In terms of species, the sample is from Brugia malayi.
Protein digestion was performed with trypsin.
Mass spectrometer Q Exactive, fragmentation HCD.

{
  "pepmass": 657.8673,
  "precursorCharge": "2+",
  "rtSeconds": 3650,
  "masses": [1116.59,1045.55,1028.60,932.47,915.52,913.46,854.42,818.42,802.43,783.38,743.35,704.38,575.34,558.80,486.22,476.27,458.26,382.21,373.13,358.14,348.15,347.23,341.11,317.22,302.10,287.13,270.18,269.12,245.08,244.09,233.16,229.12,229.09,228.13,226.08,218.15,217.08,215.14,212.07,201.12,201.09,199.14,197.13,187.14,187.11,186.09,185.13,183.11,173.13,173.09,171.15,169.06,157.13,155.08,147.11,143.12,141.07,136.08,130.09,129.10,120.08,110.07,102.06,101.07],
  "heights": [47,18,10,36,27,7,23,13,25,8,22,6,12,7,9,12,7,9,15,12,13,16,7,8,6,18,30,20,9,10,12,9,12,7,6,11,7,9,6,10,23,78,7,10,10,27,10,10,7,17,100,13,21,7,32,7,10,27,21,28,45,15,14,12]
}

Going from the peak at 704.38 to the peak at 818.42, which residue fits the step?
They sit 114.04 apart, and that matches asparagine (N) (residue mass 114.04).

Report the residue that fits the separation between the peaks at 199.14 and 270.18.
Here the gap is 71.04, a match for alanine (A) with its residue mass of 71.04.

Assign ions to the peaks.
y1 +K 147.11
y3 +SL 347.23
y4 +E 476.27
y5 +V 575.34
y6 +E 704.38
y7 +N 818.42
y8 +N 932.47
y9 +L 1045.55
y10 +A 1116.59
y10++ 558.80
b2 +VV 199.14
b3 +A 270.18
y1-H2O 129.10
y1-NH3 130.09
y4-H2O 458.26
a2 171.15
int. NNE 358.14
immonium E 102.06

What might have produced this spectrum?
VVALNNEVESLK, confident, 99%

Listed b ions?
b2 and b3.

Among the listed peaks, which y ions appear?
y1, y3, y4, y5, y6, y7, y8, y9 and y10.

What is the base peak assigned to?
m/z 171.15 is due to a2, that is, the first 2 residues (VV), charge 1+, minus CO.

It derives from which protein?
Bm5288, isoform c (Bm1_11925, A0A5S6PPL0), residues 1374 to 1385 (not unique: other genes encoding it, 1).